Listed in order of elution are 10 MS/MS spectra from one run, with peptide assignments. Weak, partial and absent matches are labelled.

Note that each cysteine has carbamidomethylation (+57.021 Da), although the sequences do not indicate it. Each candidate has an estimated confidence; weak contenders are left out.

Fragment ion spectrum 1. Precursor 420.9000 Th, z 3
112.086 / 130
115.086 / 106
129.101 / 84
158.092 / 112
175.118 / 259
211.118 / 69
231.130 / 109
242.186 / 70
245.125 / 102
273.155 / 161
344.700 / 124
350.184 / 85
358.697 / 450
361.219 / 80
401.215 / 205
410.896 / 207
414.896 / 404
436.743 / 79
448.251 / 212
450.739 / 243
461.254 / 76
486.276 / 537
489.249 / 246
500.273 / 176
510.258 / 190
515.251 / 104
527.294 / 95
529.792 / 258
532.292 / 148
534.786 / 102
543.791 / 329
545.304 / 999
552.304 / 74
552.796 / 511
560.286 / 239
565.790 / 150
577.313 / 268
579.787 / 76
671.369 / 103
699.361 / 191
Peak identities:
y1 +R: 175.118
y3 +VS: 361.219
y4 +S: 448.251
y5 +P: 545.304
y5++: 273.155
y9++: 510.258
b2 +AK[Trimethyl]: 242.186
b4 +SC: 489.249
b4++: 245.125
b5 +A: 560.286
b6++ +R: 358.697
b8++ +PS: 450.739
b9++ +V: 500.273
b10++ +S: 543.791
y1-NH3: 158.092
y5-H2O: 527.294
b6-NH3: 699.361
b6-NH3++: 350.184
b10-H2O++: 534.786
a4: 461.254
a5: 532.292
parent-H2O+++: 414.896
imm(R-NH3): 112.086
Suggested sequence: AK[Trimethyl]SCARPSVSR (fairly high, 90%)
Mods: trimethylation on K2
Calculated monoisotopic mass: 1259.6768 Da
Precursor mass error: +1.1 ppm
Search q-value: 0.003
Neutral mass: 1259.678 Da
Residues whose order the peaks leave open: A1-K2, S3-C4

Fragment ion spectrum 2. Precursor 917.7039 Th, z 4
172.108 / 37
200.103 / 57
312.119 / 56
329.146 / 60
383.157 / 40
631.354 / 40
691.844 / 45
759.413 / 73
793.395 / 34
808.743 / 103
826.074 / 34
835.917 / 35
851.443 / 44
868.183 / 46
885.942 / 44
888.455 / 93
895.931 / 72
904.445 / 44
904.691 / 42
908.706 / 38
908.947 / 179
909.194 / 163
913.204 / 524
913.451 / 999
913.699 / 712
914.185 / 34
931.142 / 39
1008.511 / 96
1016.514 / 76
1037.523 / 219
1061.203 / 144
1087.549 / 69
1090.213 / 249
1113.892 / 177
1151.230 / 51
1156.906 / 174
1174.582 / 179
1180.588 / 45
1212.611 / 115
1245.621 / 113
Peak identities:
y6: 631.354
y7 +Q: 759.413
y8 +E: 888.455
y9 +Q: 1016.514
y10 +A: 1087.549
y11 +S: 1174.582
y12 +A: 1245.621
y13++ +H: 691.844
y17++: 895.931
y23++: 1212.611
y23+++: 808.743
y24+++ +K: 851.443
y28+++: 1008.511
y29+++ +S: 1037.523
y30+++ +A: 1061.203
y31+++ +S: 1090.213
y32+++ +A: 1113.892
y33+++ +E: 1156.906
y34+++ +A: 1180.588
b2 +QA: 200.103
b3 +E: 329.146
b3-NH3: 312.119
b4-NH3: 383.157
a2: 172.108
parent-H2O++++: 913.204
parent-NH3++++: 913.451
parent-NH3++++ 13C: 913.699
Suggested sequence: QAEASASSQQQKPSAK[Trimethyl]AHPSHSHASAQEQTAVQGR (medium, 75%); alternatively QAEASASSQQQK[Trimethyl]PSAKAHPSHSHASAQEQTAVQGR (very low, 5%)
The site of the modification is ambiguous.
Neutral mass: 3666.786 Da

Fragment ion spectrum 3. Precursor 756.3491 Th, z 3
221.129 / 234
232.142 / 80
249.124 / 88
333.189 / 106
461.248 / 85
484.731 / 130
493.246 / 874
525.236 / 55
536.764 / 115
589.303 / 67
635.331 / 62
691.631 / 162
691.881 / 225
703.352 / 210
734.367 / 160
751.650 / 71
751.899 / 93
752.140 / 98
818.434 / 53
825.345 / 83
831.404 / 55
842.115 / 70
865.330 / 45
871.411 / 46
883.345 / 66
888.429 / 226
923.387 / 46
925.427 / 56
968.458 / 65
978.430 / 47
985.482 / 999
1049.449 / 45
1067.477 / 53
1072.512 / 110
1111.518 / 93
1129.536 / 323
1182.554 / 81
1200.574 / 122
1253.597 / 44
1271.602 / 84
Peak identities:
y2 +GR: 232.142
y3 +T: 333.189
y4 +Q: 461.248
y5 +Q: 589.303
y6 +N: 703.352
y7 +Q: 831.404
y8 +G: 888.429
y9 +P: 985.482
y9++: 493.246
y10 +S: 1072.512
y10++: 536.764
y11 +G: 1129.536
y12 +A: 1200.574
y13 +A: 1271.602
b2 +TF: 249.124
b9: 883.345
b11 +LA: 1067.477
y8-NH3: 871.411
y9-NH3: 968.458
y9-NH3++: 484.731
y11-H2O: 1111.518
y12-H2O: 1182.554
y13-H2O: 1253.597
b9-H2O: 865.330
b10-H2O: 978.430
b11-H2O: 1049.449
a2: 221.129
Suggested sequence: TFNSSSSN[Deamidated]GLAAGSPGQNQQTGR (medium, 80%); alternatively TFN[Deamidated]SSSSNGLAAGSPGQNQQTGR (very low, 15%)
The site of the modification is ambiguous.
Neutral mass: 2266.025 Da

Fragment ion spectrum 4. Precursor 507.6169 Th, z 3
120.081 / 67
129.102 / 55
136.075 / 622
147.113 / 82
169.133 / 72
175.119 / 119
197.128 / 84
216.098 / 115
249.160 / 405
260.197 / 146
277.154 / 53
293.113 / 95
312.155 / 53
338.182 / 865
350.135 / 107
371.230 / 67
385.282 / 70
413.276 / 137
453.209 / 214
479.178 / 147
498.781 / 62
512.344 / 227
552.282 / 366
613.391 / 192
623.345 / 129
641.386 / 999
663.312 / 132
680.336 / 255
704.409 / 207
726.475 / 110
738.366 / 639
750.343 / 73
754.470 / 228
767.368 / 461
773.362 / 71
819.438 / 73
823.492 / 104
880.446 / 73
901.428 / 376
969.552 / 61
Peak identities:
y1 +R: 175.119
y2 +Y: 338.182
y3 +D: 453.209
y4 +V: 552.282
y5 +Q: 680.336
y6 +S: 767.368
y7 +I: 880.446
b3 +EK[Trimethyl]I: 413.276
b4 +V: 512.344
b5 +E: 641.386
b6 +I: 754.470
y5-NH3: 663.312
y6-NH3: 750.343
b7-H2O: 823.492
a3: 385.282
a5: 613.391
a6: 726.475
int SQ: 216.098
imm(Y): 136.075
Suggested sequence: EK[Trimethyl]IVEISQVDYR (fairly high, 85%)
Mods: trimethylation on K2
Calculated monoisotopic mass: 1519.8246 Da
Precursor mass error: +2.8 ppm
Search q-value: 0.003
Neutral mass: 1519.829 Da
Residues whose order the peaks leave open: E1-I3

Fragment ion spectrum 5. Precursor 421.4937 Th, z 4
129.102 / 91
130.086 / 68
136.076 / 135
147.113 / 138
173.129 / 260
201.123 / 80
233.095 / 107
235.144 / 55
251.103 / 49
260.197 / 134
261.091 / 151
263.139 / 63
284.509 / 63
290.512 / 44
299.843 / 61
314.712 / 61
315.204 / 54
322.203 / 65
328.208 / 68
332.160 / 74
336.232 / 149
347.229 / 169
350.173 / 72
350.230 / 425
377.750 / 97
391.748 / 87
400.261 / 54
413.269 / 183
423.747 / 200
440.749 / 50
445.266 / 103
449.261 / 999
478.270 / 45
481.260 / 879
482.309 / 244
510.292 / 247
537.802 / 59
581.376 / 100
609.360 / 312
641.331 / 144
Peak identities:
y1 +K: 147.113
y2 +L: 260.197
y3 +S: 347.229
y4 +Y: 510.292
y5 +V: 609.360
b5++: 314.712
b6++ +A: 350.230
b7++ +M[Oxidation]: 423.747
b8++ +D: 481.260
b9++ +I: 537.802
y1-H2O: 129.102
y1-NH3: 130.086
int TV-CO: 173.129
int TV: 201.123
int VY-CO: 235.144
int YS: 251.103
int VY: 263.139
int VYS-H2O: 332.160
int VYS: 350.173
imm(Y): 136.076
Suggested sequence: RK[Trimethyl]TVTAM[Oxidation]DIVYSLK (fairly high, 85%)
Mods: trimethylation on K2 and oxidation on M7
Calculated monoisotopic mass: 1681.9437 Da
Precursor mass error: +1.2 ppm
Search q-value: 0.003
Neutral mass: 1681.946 Da
Residues whose order the peaks leave open: R1-T5

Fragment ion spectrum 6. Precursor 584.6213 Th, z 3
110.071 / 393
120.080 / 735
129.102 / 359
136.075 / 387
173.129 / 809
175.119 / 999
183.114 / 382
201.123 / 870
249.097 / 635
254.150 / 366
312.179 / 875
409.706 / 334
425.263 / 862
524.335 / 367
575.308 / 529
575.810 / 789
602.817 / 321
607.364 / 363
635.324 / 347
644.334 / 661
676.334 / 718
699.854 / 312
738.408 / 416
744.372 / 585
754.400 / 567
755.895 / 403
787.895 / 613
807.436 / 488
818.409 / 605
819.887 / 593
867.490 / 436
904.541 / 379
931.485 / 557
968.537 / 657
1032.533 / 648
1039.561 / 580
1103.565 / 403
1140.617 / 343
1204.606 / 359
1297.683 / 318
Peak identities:
y1 +R: 175.119
y2 +H: 312.179
y3 +L: 425.263
y4 +V: 524.335
y6 +MM[Dioxidation]: 818.409
y6++: 409.706
y7 +L: 931.485
y8 +T: 1032.533
y9 +A: 1103.565
y10 +T: 1204.606
y10++: 602.817
y11++ +M[Oxidation]: 676.334
y14++ +SAE: 819.887
b2 +LS: 201.123
y11-CH4SO++: 644.334
b2-H2O: 183.114
b3-H2O: 254.150
a2: 173.129
imm(H): 110.071
Suggested sequence: LSAEM[Oxidation]TATLMM[Dioxidation]VLHR (medium, 65%); alternatively LSAEM[Oxidation]TATLM[Dioxidation]MVLHR (very low, 25%)
The site of the modification is ambiguous.
Neutral mass: 1750.842 Da

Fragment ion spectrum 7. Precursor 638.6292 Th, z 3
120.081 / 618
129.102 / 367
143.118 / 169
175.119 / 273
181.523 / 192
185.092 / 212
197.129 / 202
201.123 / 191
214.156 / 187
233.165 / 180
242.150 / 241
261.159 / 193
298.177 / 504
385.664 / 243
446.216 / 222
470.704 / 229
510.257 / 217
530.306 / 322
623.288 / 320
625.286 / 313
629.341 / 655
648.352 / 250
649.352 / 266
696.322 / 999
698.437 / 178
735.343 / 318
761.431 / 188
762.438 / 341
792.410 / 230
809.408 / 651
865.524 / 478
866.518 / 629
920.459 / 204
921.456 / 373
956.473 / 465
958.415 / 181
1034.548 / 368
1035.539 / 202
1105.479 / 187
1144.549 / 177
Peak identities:
y4: 510.257
y5 +D: 625.286
y6 +A: 696.322
y7 +I: 809.408
y8 +F: 956.473
y10 +TS: 1144.549
b5: 623.288
b6++ +M[Oxidation]: 385.664
b8 +TS: 958.415
b9 +F: 1105.479
y1-H2O: 129.102
b8-H2O++: 470.704
imm(F): 120.081
Suggested sequence: KSMM[Dioxidation]IM[Oxidation]TSFIADTFDK (very low, 20%); alternatively KSM[Dioxidation]MIM[Oxidation]TSFIADTFDK (very low, 20%)
The site of the modification is ambiguous.
Neutral mass: 1912.866 Da

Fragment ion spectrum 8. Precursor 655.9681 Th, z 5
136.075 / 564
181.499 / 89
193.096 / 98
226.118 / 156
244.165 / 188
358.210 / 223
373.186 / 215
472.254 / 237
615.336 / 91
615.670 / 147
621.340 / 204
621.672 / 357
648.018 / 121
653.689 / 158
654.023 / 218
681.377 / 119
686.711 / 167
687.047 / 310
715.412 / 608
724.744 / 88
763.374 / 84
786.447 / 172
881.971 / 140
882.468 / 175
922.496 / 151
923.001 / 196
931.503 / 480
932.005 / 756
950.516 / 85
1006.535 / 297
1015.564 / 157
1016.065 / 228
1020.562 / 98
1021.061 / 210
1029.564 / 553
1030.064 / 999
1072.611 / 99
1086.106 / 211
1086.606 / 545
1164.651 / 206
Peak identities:
y2 +PK: 244.165
y6: 715.412
y6++: 358.210
y7 +A: 786.447
y9 +GY: 1006.535
b15++: 881.971
b16++ +V: 931.503
b16+++: 621.340
b17+++ +P: 653.689
b18++ +V: 1029.564
b18+++: 686.711
b19++ +L: 1086.106
b16-H2O++: 922.496
b18-H2O++: 1020.562
int PQ: 226.118
int PQF: 373.186
int PQFV: 472.254
imm(Y): 136.075
b16+++ 13C: 621.672
b17+++ 13C: 654.023
b18+++ 13C: 687.047
b15++ 13C: 882.468
b16-H2O++ 13C: 923.001
b16++ 13C: 932.005
b18-H2O++ 13C: 1021.061
b18++ 13C: 1030.064
Suggested sequence: EVAVHTEK[Trimethyl]LVDRDVEVPVLVGYAPQFVPK (very low, 30%)
Neutral mass: 3274.804 Da

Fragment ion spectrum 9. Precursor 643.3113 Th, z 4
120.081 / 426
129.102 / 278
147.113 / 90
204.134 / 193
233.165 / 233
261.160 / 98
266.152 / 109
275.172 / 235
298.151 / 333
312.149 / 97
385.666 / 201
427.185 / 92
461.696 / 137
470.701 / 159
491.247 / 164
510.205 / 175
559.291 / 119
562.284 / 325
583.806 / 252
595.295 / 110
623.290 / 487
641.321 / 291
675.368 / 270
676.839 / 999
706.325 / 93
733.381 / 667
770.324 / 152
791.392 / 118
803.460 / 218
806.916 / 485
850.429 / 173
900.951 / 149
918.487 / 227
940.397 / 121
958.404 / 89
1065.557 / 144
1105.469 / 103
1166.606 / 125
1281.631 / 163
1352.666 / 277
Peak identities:
y1 +K: 147.113
y2 +G: 204.134
y3 +A: 275.172
y5 +SE: 491.247
y6 +A: 562.284
y7 +I: 675.368
y8 +K: 803.460
y9 +D: 918.487
y10 +F: 1065.557
y11 +T: 1166.606
y11++: 583.806
y12 +D: 1281.631
y12++: 641.321
y13 +A: 1352.666
y13++: 676.839
y14++ +I: 733.381
y15++ +F: 806.916
y16++ +S: 850.429
y17++ +T: 900.951
b4: 510.205
b5 +I: 623.290
b5++: 312.149
b6 +M[Oxidation]: 770.324
b6++: 385.666
b8 +TS: 958.404
b9 +F: 1105.469
y1-H2O: 129.102
b6-CH4SO: 706.325
b7-H2O++: 427.185
b8-H2O: 940.397
b8-H2O++: 470.701
a5: 595.295
int FI-CO: 233.165
int FI: 261.160
imm(F): 120.081
Suggested sequence: KSM[Dioxidation]MIM[Oxidation]TSFIADTFDKIASEAGK (low, 55%); alternatively KSMM[Dioxidation]IM[Oxidation]TSFIADTFDKIASEAGK (very low, 35%)
The site of the modification is ambiguous.
Neutral mass: 2569.216 Da

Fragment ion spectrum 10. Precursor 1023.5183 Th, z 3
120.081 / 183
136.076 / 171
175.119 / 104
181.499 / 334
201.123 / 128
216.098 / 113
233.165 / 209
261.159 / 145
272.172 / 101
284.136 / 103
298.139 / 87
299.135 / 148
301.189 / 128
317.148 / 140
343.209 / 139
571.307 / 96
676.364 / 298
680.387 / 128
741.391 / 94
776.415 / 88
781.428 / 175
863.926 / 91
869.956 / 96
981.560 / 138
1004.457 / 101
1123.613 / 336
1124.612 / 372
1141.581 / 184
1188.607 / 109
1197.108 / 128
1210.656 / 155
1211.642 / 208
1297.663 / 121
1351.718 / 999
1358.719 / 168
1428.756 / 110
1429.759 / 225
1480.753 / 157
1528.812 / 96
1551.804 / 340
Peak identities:
y1 +R: 175.119
y2 +P: 272.172
y3 +A: 343.209
y6 +HTV: 680.387
y7 +T: 781.428
y9 +TV: 981.560
y10 +C: 1141.581
y12 +PL: 1351.718
y13 +E: 1480.753
y14 +A: 1551.804
y14++: 776.415
y22++: 1197.108
b2 +FL: 261.159
b6: 676.364
y22-NH3++: 1188.607
a2: 233.165
int LS: 201.123
int SQ: 216.098
int AEP: 298.139
int SQT-H2O: 299.135
int SQT: 317.148
imm(F): 120.081
Suggested sequence: FLSQTVQGELLDSVAEPLCTVTHTVAPR (fairly high, 90%)
Mods: only the fixed ones
Calculated monoisotopic mass: 3067.5648 Da
Precursor mass error: -10.3 ppm
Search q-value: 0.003
Neutral mass: 3067.533 Da
Residues whose order the peaks leave open: F1-L2, S3-V6, Q7-V14, P17-L18, T20-V21, H23-V25

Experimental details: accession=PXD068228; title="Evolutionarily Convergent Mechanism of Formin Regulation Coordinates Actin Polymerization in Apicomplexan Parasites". The analysed material came from Toxoplasma gondii ME49. Sample details: strain: ME49; extract: in-gel tryptic digest. Proteins were subjected to digestion with trypsin. Instrument = Orbitrap Eclipse.